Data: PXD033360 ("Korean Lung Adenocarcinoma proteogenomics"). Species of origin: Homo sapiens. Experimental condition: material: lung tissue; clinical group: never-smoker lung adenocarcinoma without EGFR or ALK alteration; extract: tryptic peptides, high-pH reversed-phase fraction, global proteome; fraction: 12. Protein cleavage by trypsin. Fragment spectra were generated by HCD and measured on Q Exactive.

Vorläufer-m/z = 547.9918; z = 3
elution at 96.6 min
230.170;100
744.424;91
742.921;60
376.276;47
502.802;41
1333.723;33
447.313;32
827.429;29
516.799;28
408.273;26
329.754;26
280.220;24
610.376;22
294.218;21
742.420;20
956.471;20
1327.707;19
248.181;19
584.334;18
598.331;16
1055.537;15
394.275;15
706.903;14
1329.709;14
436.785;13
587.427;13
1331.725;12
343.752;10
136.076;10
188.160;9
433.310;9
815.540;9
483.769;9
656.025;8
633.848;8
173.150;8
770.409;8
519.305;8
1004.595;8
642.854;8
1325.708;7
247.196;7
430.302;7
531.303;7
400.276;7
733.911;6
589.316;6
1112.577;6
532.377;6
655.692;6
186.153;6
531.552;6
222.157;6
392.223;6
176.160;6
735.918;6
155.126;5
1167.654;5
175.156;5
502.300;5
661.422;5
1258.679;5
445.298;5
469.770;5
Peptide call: (+229.16)-K(+229.16)VEGC(+57.02)YAK(+229.16) (prob. 99%)
Mods: a TMT 6/10/11-plex tag on the N-terminus, a TMT 6/10/11-plex tag on K1, carbamidomethylation on C5 and a TMT 6/10/11-plex tag on K8 | Matched intensity: 41% | Bond coverage: 7 of 7 | Protein match: Leukocyte surface antigen CD53 (CD53, P19397) | Order not shown by the fragments: none
Peak labels:
mz,ion
136.076,Y immonium
230.170,cleaved tag
294.218,b(1)(2+)
343.752,b(2)(2+)
376.276,y(1)
408.273,b(3)(2+)
436.785,b(4)(2+)
447.313,y(2)
516.799,b(5)(2+)
587.427,b(1)
598.331,b(6)(2+)
610.376,y(3)
633.848,b(7)(2+)
770.409,y(4)
815.540,b(3)
827.429,y(5)
956.471,y(6)
1055.537,y(7)